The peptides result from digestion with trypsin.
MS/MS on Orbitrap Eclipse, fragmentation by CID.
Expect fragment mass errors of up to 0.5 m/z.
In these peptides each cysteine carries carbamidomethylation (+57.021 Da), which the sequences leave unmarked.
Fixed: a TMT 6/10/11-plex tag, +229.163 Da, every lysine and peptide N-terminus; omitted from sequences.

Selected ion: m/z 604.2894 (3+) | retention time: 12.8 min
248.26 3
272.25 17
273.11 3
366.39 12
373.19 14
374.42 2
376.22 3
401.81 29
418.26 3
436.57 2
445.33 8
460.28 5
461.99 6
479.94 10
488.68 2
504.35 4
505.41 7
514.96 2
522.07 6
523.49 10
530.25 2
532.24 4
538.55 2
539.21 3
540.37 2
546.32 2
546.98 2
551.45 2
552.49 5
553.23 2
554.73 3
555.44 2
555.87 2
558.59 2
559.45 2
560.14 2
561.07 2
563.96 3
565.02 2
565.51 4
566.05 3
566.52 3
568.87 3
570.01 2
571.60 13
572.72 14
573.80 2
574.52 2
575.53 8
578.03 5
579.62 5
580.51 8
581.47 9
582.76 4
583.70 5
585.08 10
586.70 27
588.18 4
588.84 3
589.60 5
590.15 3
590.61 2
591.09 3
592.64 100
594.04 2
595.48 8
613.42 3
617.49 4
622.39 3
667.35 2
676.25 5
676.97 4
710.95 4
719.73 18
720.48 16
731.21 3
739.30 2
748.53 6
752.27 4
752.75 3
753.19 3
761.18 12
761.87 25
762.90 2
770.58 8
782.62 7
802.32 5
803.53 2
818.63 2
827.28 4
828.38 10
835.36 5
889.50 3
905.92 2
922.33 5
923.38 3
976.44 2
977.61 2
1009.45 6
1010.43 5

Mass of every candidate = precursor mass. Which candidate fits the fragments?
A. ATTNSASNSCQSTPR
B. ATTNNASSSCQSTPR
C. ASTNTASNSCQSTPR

Selected: B, ATTNNASSSCQSTPR. The b and y ions that match come to 12 for A, 18 for B and 10 for C.

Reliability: near certain, 99%
Explained peaks: {"y2": 272.25, "b5^2": 366.39, "y3": 373.19, "b6^2": 401.81, "y4": 460.28, "b8-18^2": 479.94, "b9-18^2": 523.49, "b12^2": 719.73, "b6": 802.32, "y7": 835.36, "b7": 889.50, "y8": 922.33, "y8 13C": 923.38, "b8": 976.44, "y9": 1009.45}